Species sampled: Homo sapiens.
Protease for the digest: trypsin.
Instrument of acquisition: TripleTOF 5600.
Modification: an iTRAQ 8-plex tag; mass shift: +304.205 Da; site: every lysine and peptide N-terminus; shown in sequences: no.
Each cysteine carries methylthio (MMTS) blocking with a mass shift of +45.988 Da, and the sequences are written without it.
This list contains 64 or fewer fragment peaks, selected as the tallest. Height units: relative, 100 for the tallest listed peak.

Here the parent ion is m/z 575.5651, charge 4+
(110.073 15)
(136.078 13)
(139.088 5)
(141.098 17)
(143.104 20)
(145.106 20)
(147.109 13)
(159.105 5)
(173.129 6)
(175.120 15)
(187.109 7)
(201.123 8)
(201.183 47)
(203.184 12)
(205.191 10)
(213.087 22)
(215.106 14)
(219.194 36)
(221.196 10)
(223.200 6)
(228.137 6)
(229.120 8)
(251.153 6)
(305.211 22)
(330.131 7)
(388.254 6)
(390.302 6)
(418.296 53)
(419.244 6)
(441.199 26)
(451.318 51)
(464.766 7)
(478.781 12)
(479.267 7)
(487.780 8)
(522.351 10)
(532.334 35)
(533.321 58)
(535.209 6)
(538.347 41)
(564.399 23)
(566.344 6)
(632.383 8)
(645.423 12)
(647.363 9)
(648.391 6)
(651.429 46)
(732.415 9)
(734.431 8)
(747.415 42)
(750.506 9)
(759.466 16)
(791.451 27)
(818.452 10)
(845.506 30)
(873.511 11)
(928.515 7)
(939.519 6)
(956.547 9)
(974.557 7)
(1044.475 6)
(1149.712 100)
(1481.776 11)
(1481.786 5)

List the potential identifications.
IDVDAPDIDIHGPDAK, 0.99

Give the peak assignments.
immonium H 110.073; intact tag 305.211; internal DVD 330.131; a1 390.302; b1 418.296; internal PDID 441.199; y1 451.318; y6^2 464.766; y2 522.351; b2 533.321; b3 632.383; y4 734.431; b4 747.415; y5 791.451; b5 818.452; y6 928.515; y11 1481.786

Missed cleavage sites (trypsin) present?
No missed cleavages.